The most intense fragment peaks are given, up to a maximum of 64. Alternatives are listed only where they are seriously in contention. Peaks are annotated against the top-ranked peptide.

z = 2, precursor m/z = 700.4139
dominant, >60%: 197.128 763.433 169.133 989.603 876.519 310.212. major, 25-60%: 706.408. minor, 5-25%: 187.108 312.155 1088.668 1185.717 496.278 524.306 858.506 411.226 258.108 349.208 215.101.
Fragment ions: [(349.208, "y(3) +TTK"), (496.278, "y(4) +F"), (706.408, "y(6) +PL"), (763.433, "y(7) +G"), (876.519, "y(8) +L"), (989.603, "y(9) +I"), (1088.668, "y(10) +V"), (1185.717, "y(11) +P"), (215.101, "b(2) +DV"), (312.155, "b(3) +P"), (411.226, "b(4) +V"), (524.306, "b(5) +I"), (858.506, "y(8)-H2O"), (187.108, "a(2)"), (169.133, "int VP-CO"), (197.128, "int VP"), (310.212, "int PVI")]
Leading candidate: DVPVILGPLFTTK, 99%
Molecular formula: C67H110N14O18; Calculated mass: 1398.8123 Da; Precursor error: +0.7 ppm; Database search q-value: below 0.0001; Observed mass: 1398.813 Da; Residues the ladder does not order: D1-V2, P8-L9, T11-K13

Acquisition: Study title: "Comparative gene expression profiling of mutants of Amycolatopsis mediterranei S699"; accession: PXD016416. Sample organism: Amycolatopsis mediterranei S699. Protease used: trypsin. Spectra from Q Exactive.